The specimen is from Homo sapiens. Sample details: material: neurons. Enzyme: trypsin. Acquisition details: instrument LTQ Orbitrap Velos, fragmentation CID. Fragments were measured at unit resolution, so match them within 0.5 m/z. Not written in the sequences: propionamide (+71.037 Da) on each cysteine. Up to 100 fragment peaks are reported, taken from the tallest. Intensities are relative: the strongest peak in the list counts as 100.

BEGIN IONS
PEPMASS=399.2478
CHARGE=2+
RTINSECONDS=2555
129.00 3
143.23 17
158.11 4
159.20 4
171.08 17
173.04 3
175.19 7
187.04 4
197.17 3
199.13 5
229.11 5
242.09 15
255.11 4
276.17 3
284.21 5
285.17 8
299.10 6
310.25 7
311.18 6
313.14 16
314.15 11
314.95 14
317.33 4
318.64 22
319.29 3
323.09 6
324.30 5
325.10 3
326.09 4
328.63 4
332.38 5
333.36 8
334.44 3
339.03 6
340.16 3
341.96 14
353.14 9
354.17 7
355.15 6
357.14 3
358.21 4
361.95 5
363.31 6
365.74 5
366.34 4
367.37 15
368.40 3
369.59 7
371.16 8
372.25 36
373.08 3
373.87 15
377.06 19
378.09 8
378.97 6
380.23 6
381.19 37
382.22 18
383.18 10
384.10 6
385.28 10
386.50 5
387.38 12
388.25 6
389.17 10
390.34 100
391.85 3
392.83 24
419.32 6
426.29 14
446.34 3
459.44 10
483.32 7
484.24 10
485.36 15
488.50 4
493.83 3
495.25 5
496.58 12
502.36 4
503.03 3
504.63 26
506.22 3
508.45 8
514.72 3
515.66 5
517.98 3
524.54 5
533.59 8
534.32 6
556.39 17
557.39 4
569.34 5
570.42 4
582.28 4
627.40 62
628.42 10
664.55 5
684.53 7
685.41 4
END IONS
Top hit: GIAAIGPAK
Chance of being right: 99%
Runners-up: none
Mods: none
Matched intensity: 33%
Bonds covered: 5 of 8
Organism: Homo sapiens
Measured neutral mass: 796.481 Da
Specificity: one end was not made by the enzyme
Annotated peaks: 372.25 = y_4, 485.36 = y_5, 556.39 = y_6, 627.40 = y_7, 171.08 = b_2, 242.09 = b_3, 313.14 = b_4, 426.29 = b_5, 483.32 = b_6, 390.34 = precursor-H2O^2+, 373.08 = y_4 isotope, 557.39 = y_6 isotope, 628.42 = y_7 isotope